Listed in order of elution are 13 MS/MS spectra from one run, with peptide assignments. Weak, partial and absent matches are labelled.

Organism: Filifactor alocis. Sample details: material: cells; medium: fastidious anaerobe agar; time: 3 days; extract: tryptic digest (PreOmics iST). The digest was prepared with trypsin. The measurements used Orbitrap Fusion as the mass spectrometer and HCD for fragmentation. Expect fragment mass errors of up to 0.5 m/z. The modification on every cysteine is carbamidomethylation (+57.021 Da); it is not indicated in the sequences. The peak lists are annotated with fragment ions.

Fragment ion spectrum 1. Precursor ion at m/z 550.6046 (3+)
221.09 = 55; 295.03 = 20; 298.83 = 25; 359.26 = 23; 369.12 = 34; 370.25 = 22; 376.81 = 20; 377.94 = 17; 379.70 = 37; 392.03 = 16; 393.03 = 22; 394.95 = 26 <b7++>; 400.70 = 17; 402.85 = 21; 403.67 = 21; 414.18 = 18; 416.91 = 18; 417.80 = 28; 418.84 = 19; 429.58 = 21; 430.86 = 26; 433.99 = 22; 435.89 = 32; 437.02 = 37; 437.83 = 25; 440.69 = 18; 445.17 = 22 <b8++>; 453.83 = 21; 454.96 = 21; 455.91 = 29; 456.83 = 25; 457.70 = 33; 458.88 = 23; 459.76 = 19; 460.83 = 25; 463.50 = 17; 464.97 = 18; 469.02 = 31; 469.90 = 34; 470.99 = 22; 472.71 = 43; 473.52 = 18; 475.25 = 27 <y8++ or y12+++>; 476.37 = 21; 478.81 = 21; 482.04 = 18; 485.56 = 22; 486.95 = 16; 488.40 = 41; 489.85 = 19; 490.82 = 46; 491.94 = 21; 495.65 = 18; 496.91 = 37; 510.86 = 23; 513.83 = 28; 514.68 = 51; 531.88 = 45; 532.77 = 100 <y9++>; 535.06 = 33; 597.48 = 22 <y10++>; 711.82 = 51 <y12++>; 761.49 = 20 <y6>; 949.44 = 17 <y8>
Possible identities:
#1 VKDNEN[Deamidated]STSEEIRK	90%
#2 VKDN[Deamidated]ENSTSEEIRK	5%
Intensity explained: 16% | Cleavages seen: 6 of 13 | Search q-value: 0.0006 | Observed mass: 1648.792 Da

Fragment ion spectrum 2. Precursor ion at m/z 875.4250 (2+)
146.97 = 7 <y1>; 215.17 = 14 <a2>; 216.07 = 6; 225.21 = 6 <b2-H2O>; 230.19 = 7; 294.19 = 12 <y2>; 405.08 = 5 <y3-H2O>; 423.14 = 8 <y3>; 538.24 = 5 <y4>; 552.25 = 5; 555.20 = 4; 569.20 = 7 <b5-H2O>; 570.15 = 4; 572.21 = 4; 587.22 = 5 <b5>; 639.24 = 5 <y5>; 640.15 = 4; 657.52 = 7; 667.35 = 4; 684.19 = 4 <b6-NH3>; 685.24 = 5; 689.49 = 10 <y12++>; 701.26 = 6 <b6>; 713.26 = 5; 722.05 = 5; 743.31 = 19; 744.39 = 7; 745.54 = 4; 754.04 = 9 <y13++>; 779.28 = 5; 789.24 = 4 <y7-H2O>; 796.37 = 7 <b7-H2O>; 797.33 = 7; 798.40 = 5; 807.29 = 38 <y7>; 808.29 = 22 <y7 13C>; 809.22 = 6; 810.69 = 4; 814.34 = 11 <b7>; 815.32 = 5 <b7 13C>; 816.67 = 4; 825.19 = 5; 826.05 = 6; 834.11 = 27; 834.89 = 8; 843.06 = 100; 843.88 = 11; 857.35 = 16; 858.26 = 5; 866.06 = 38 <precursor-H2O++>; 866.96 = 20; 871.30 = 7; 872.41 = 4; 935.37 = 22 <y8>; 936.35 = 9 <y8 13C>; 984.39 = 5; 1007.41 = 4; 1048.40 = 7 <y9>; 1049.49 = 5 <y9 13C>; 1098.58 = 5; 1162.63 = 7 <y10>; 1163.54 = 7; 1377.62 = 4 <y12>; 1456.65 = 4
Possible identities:
#1 ELENTNIKPATDEM[Oxidation]K selected as M+1	99%
Intensity explained: 44% | Cleavages seen: 11 of 14 | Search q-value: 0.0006 | Observed mass: 1748.835 Da (M+1 peak)

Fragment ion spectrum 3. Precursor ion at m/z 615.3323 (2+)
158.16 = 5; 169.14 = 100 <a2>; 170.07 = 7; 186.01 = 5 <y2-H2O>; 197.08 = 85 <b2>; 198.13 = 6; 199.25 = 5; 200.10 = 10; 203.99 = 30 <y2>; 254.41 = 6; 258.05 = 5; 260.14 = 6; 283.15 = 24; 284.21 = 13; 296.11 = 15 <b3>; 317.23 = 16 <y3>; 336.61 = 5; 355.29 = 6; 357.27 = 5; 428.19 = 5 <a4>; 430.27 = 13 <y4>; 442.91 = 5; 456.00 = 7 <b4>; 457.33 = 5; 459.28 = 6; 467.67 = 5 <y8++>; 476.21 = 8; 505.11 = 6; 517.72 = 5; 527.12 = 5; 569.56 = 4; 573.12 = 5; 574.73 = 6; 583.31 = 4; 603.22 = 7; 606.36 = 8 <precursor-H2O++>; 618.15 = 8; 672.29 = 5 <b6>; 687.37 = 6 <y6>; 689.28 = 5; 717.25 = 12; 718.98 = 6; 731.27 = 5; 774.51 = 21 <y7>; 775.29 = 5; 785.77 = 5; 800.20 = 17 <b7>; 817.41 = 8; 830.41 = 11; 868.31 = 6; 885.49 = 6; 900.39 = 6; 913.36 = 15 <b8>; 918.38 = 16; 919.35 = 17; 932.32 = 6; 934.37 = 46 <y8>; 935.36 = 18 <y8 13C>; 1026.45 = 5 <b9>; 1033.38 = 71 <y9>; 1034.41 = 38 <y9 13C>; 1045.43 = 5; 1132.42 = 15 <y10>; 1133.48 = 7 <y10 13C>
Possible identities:
#1 PVVCSEQLIGK	99%
Intensity explained: 65% | Cleavages seen: 9 of 10 | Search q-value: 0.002 | Observed mass: 1228.650 Da

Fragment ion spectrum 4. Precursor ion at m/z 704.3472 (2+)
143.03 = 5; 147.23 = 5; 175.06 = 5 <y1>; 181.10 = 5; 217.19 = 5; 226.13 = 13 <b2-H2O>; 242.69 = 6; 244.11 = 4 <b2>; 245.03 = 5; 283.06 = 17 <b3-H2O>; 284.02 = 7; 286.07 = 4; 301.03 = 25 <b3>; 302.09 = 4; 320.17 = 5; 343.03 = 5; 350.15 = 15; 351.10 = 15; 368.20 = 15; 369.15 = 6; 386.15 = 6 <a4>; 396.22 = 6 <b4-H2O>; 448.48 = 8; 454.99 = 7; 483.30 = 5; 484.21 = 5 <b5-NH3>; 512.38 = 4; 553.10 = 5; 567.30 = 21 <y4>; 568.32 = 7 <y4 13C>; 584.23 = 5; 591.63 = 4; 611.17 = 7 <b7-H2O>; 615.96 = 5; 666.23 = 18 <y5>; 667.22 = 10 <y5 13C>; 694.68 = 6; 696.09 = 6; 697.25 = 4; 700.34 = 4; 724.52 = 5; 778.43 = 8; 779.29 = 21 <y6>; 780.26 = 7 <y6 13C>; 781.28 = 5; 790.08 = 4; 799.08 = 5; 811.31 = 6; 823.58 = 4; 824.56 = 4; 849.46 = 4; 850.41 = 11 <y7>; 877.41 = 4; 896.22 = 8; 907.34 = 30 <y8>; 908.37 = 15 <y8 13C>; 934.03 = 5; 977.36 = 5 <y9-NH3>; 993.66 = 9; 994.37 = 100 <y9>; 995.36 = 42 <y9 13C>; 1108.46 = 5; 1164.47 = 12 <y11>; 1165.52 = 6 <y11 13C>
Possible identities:
#1 ENGISGALVNYN[Deamidated]R	95%
Intensity explained: 62% | Cleavages seen: 9 of 12 | Observed mass: 1406.680 Da

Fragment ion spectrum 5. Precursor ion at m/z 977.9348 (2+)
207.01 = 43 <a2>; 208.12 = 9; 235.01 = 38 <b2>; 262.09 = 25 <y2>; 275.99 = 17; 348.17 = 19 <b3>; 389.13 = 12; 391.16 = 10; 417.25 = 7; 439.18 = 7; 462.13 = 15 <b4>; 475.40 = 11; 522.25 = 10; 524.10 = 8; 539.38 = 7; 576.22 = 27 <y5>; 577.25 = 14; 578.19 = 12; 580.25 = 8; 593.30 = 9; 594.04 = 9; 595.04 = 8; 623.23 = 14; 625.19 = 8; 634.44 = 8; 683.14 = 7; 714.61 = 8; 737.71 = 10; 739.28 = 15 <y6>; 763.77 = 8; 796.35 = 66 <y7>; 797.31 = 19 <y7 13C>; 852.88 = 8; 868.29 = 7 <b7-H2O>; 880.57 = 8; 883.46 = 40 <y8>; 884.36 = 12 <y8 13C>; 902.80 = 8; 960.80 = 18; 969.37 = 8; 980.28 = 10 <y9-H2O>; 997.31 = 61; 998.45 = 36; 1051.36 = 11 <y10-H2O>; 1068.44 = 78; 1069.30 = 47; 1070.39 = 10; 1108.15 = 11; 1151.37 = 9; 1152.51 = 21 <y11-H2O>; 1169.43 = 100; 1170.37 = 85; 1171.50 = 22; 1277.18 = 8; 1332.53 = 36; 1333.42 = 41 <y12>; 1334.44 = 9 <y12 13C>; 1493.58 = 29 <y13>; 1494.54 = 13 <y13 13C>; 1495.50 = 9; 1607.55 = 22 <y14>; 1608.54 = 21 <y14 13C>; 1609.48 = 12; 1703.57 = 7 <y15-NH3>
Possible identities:
#1 AYINCYTAN[Deamidated]SGYTNVSR	50%
#2 AYIN[Deamidated]CYTANSGYTNVSR	40%
Observed mass: 1953.855 Da

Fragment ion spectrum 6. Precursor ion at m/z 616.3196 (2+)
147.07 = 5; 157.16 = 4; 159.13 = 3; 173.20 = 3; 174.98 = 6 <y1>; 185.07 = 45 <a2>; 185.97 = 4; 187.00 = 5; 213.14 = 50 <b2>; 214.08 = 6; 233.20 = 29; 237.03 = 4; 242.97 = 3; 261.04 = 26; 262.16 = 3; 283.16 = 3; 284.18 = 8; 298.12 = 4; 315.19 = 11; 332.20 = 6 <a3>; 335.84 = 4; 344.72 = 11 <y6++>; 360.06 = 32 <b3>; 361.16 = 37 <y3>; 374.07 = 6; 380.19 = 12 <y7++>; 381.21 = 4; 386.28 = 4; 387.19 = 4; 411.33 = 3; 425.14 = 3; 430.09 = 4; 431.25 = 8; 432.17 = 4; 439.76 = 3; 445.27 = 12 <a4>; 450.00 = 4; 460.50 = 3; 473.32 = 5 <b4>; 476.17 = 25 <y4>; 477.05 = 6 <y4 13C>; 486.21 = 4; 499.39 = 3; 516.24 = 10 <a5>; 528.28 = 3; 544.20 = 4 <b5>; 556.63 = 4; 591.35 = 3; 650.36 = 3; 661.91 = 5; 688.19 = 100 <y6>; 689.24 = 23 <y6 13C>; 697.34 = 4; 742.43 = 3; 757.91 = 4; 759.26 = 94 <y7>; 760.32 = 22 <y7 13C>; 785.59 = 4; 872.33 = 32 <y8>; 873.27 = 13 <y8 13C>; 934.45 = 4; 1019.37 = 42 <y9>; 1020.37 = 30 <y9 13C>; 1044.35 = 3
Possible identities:
#1 VLFIAPDN[Deamidated]GER	99%
Intensity explained: 74% | Cleavages seen: 7 of 10 | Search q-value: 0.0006 | Observed mass: 1230.625 Da

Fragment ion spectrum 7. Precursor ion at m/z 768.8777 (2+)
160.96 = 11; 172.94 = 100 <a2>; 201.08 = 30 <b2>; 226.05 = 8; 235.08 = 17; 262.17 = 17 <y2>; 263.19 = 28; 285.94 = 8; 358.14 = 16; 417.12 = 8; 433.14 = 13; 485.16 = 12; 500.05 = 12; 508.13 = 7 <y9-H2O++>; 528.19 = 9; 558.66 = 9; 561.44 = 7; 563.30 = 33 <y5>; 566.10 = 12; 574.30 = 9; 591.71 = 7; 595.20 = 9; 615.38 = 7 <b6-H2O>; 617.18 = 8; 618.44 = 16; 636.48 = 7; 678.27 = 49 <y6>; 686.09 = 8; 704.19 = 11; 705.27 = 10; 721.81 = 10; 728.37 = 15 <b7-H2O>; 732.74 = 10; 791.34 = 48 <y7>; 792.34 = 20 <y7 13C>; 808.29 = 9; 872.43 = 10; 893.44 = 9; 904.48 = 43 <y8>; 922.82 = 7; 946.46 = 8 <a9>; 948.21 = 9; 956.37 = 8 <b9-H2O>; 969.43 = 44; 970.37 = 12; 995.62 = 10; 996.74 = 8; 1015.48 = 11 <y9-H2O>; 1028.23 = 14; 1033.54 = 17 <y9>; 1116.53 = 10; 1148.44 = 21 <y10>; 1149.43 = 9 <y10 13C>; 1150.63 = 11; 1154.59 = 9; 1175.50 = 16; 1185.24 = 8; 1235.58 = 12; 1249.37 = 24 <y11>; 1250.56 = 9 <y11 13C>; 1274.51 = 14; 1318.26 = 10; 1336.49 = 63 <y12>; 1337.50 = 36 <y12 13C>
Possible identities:
#1 TVSTDEIIN[Deamidated]GLMDK	99%
Intensity explained: 54% | Cleavages seen: 9 of 13 | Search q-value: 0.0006 | Observed mass: 1535.741 Da

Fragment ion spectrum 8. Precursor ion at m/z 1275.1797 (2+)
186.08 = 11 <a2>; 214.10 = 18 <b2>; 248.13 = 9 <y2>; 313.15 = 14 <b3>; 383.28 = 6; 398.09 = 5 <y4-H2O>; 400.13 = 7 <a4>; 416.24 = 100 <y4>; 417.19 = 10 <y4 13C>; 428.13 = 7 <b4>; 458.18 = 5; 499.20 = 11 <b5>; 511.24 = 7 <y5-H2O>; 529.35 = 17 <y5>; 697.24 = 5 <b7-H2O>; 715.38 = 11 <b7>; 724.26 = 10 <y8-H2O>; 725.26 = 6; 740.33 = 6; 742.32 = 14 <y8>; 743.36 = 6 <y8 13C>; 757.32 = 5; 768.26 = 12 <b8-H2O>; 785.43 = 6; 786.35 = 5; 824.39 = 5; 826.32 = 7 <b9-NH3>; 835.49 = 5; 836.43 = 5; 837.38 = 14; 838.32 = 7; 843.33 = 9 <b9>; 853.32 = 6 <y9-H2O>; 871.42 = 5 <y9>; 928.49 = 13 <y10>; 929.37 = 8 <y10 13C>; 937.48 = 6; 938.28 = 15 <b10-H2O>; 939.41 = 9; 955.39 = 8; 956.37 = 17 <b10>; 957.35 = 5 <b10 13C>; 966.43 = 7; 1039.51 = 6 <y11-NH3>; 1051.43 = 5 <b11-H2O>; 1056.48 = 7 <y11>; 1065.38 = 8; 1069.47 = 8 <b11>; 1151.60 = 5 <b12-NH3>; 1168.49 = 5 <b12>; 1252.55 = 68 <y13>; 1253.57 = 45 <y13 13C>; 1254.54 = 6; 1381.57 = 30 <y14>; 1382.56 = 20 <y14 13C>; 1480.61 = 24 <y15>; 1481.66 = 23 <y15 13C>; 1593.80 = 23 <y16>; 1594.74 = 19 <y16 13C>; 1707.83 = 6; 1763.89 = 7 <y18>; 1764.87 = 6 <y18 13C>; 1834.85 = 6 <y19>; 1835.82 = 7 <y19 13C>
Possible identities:
#1 NVVDAN[Deamidated]TAGIIVEPVQGEGGVIPATK	95%
Intensity explained: 84% | Cleavages seen: 18 of 25 | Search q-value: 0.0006 | Observed mass: 2548.345 Da

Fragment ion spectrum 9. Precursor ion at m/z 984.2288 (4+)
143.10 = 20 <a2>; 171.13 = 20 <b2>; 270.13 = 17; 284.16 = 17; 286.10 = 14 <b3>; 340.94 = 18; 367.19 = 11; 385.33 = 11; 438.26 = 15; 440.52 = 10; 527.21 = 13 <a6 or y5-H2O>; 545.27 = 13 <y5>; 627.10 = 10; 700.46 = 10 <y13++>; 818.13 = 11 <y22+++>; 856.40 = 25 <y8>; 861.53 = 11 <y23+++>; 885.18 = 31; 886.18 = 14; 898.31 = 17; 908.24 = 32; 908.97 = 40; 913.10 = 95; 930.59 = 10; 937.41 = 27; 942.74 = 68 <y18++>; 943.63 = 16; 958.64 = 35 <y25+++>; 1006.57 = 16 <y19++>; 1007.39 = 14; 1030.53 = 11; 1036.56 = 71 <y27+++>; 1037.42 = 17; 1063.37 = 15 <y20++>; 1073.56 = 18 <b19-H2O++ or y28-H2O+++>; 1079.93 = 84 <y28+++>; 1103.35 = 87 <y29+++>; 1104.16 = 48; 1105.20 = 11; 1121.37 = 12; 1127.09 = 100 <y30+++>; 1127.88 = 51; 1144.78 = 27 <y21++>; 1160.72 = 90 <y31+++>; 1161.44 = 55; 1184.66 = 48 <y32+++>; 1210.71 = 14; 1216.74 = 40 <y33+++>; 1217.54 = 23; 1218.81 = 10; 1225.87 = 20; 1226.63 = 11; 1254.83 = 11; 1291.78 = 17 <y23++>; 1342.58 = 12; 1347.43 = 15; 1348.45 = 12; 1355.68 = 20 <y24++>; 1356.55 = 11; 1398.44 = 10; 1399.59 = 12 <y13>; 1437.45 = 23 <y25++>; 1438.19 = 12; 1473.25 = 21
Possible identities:
#1 AVDPATAAEYAYQMYYLKNGEAINN[Deamidated]GEKPVDELGVK selected as M+1	45%
#2 AVDPATAAEYAYQMYYLKNGEAIN[Deamidated]NGEKPVDELGVK selected as M+1	10%
#3 AVDPATAAEYAYQMYYLKN[Deamidated]GEAINNGEKPVDELGVK selected as M+1	10%
Observed mass: 3932.886 Da (M+1 peak)

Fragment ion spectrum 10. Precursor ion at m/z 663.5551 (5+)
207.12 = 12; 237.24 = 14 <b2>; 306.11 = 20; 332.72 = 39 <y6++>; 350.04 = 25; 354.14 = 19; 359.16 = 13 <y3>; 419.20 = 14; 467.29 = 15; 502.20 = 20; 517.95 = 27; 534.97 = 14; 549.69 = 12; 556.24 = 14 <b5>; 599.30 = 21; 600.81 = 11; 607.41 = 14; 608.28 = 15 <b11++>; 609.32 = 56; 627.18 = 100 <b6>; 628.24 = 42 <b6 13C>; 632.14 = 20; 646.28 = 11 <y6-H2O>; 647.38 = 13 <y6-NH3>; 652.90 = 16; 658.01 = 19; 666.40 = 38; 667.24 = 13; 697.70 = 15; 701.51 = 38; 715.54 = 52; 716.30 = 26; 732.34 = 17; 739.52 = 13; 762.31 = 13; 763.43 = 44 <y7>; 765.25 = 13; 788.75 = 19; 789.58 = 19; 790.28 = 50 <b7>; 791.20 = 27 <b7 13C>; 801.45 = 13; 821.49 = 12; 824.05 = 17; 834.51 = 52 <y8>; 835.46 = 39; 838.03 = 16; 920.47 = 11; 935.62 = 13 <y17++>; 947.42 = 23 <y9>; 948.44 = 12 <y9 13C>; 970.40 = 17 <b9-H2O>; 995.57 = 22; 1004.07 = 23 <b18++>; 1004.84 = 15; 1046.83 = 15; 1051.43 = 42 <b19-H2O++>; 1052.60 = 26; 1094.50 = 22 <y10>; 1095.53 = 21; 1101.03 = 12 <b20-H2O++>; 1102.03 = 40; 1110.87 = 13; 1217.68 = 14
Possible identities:
#1 VHGFDAYPTVQDIPHDVDLVFIAVPAHIVK selected as M+1	90%
Intensity explained: 40% | Cleavages seen: 13 of 29 | Observed mass: 3312.739 Da (M+1 peak)

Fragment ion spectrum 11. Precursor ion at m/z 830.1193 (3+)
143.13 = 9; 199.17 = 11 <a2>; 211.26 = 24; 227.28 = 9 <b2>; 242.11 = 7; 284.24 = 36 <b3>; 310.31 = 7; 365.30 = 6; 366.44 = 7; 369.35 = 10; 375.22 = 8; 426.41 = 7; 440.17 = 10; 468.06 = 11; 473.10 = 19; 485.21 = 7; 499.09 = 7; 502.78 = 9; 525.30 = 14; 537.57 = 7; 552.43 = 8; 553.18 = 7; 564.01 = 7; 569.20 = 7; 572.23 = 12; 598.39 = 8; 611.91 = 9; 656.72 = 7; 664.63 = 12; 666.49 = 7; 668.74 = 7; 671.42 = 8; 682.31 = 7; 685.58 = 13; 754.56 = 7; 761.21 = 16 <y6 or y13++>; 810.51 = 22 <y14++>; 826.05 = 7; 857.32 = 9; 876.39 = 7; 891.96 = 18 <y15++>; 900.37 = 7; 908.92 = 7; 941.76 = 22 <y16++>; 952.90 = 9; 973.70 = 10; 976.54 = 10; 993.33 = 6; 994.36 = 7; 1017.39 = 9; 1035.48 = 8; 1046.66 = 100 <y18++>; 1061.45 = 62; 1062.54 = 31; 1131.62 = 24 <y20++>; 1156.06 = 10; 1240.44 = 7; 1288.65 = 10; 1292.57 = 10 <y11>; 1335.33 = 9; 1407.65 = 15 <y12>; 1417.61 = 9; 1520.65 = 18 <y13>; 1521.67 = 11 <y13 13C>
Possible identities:
#1 ILGIPLVYVLN[Deamidated]CSGVKLDEQEK	85%
Intensity explained: 37% | Cleavages seen: 9 of 21 | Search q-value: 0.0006 | Observed mass: 2487.336 Da

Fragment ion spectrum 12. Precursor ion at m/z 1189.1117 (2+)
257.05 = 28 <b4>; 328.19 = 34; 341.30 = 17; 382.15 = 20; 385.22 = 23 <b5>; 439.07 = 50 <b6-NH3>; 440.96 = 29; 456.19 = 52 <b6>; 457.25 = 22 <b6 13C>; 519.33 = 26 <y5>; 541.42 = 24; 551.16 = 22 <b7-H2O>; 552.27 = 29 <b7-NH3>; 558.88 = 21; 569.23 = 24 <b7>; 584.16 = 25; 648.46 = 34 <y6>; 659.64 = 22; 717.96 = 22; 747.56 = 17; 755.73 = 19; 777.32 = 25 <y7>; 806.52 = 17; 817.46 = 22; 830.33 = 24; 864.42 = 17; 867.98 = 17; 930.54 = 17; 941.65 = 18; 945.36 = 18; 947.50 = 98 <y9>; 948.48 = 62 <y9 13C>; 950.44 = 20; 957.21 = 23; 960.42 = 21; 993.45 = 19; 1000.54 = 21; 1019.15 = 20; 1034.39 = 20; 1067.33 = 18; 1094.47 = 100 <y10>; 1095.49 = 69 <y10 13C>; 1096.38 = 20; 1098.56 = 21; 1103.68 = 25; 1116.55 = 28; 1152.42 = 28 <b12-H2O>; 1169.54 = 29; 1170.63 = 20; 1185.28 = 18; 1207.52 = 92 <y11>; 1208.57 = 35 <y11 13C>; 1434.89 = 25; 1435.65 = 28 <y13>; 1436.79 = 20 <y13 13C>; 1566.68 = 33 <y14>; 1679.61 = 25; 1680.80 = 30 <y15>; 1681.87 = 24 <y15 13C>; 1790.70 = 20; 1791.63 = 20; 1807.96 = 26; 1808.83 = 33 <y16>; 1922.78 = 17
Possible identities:
#1 GAAGQAIQNMN[Deamidated]IIFGLEETTGLK	70%
#2 GAAGQAIQN[Deamidated]MNIIFGLEETTGLK	15%
Observed mass: 2376.209 Da

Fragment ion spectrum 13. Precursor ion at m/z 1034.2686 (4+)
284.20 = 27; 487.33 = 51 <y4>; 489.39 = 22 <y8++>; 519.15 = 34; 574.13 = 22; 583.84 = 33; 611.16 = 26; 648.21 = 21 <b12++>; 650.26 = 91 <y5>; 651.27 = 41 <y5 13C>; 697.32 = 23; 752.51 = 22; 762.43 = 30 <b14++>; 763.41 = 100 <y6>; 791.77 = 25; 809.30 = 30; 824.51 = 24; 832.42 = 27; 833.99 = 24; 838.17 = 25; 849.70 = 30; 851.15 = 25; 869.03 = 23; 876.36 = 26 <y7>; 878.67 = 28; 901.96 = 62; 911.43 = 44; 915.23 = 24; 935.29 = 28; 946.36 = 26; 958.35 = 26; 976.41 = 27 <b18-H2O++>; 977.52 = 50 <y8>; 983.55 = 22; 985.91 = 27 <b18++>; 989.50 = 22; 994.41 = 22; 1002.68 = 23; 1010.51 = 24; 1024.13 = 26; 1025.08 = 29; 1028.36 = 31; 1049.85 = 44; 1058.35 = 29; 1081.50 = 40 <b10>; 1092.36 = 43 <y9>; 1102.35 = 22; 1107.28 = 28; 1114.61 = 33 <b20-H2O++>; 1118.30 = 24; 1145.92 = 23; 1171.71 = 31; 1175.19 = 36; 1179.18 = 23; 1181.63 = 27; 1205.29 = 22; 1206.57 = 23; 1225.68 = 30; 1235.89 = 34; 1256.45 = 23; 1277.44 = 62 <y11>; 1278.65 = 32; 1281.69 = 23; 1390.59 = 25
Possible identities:
#1 INHSLMDNGVTILDEDTTYIDPSVVIGQDTIIYPNTR selected as M+1	75%
#2 INHSLMDN[Deamidated]GVTILDEDTTYIDPSVVIGQDTIIYPNTR	10%
Observed mass: 4133.045 Da (M+1 peak)